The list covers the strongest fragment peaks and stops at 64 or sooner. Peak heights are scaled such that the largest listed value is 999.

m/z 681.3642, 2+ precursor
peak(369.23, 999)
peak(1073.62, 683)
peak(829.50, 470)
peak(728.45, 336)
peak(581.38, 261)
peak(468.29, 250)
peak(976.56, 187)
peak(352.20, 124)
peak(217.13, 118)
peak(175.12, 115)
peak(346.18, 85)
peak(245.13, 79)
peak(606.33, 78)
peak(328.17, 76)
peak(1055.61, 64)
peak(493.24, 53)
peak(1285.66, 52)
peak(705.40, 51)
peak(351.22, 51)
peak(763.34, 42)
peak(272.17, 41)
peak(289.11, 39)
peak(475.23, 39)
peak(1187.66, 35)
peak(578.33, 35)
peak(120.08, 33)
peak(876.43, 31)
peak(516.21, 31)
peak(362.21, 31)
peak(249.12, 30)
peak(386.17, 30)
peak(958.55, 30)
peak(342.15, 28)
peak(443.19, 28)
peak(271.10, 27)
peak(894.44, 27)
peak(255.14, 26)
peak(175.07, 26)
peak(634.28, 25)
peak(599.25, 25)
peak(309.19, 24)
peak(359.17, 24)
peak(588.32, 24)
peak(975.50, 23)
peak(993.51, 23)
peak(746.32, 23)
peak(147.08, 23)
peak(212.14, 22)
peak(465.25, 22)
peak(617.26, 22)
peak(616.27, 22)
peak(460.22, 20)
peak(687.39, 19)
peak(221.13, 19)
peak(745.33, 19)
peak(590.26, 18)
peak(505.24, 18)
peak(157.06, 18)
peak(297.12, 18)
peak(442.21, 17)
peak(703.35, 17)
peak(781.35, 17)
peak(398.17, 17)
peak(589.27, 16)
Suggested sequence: SSNPFTFLVPPR
How sure: secure
PTMs: none
Calculated monoisotopic mass: 1360.7139 Da
Precursor error: -0.1 ppm
Matched intensity: 91%
Bonds covered: 10 of 11
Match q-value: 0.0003
Source protein: Legumin A-like (LOC101489278, A0A1S2XSB9)
Species: Cicer arietinum
Order not fixed by the main ion series: none
Identified fragments:
- 120.08: immonium F
- 147.08: a2
- 157.06: b2-H2O
- 175.07: b2
- 175.12: y1
- 217.13: int. PF-CO
- 221.13: int. FT-CO
- 245.13: int. PF
- 249.12: int. FT
- 255.14: y2-NH3
- 271.10: b3-H2O
- 272.17: y2
- 289.11: b3
- 328.17: int. PFT-H2O
- 346.18: int. PFT
- 351.22: y3-H2O
- 352.20: y3-NH3
- 359.17: int. NPF
- 362.21: int. TFL
- 369.23: y3
- 386.17: b4
- 460.22: int. NPFT
- 468.29: y4
- 493.24: int. PFTF
- 516.21: b5-NH3
- 581.38: y5
- 606.33: int. PFTFL
- 616.27: b6-H2O
- 617.26: b6-NH3
- 634.28: b6
- 705.40: int. PFTFLV
- 728.45: y6
- 763.34: b7-H2O
- 781.35: b7
- 829.50: y7
- 876.43: b8-H2O
- 894.44: b8
- 958.55: y8-H2O
- 975.50: b9-H2O
- 976.56: y8
- 993.51: b9
- 1055.61: y9-H2O
- 1073.62: y9
- 1187.66: y10

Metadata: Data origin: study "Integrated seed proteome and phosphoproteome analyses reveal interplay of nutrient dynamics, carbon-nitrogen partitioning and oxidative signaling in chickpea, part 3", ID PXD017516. This one is from Cicer arietinum. Recorded for this sample: material: seed; extract: TiO2 phosphopeptide enrichment. The digesting enzyme was trypsin. The spectra were recorded on TripleTOF 6600.